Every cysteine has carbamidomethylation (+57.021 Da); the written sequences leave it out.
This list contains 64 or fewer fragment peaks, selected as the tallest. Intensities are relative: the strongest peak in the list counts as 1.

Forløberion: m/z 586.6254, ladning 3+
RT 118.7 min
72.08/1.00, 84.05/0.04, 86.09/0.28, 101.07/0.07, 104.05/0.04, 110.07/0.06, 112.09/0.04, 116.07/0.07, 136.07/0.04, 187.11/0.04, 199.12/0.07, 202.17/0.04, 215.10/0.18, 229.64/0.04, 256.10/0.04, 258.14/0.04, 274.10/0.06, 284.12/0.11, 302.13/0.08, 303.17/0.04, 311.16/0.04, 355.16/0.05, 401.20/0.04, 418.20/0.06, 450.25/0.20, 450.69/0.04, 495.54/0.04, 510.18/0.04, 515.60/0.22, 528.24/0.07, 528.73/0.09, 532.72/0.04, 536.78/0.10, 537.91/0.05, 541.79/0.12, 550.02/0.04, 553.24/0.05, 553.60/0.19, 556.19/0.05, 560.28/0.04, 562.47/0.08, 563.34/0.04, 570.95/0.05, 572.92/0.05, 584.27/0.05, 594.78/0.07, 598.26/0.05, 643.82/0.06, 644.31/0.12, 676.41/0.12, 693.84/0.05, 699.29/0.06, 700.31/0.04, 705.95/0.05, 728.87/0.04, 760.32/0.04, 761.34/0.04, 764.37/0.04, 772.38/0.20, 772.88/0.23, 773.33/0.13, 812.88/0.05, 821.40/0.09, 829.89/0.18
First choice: VDSAVVDAMGVLLFGAR + a calcium ion in place of two protons (+37.947 Da) (site open), weak, 40%
Fragment ions: 72.08 -> Imm-V, 86.09 -> Imm-L/I, 772.88 -> y15(2+)+i, 772.38 -> y15(2+), 450.25 -> y4, 553.60 -> y16(3+), 215.10 -> b2, 829.89 -> y16(2+), 676.41 -> y6, 284.12 -> b3-18, 643.82 -> y12(2+), 274.10 -> int. DSA, 355.16 -> b4-18, 112.09 -> Imm-R-17, 728.87 -> y14(2+), 187.11 -> a2

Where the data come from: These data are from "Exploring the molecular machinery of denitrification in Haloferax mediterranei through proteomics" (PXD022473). Sample origin: Haloferax mediterranei ATCC 33500. The sample: strain: R-4 (ATCC 33500); material: membrane fraction (detergent micelles); genotype: wild type; treatment: anaerobic with 50 mM nitrate (denitrifying); time: 6 days anaerobic incubation; medium: 20% salt water with 0.5% yeast extract; extract: Triton X-100 solubilised membrane proteins; method: reversed-phase peptide LC, positive ESI QTOF, Auto MS/MS. Digested with trypsin. Dissociation method: CID.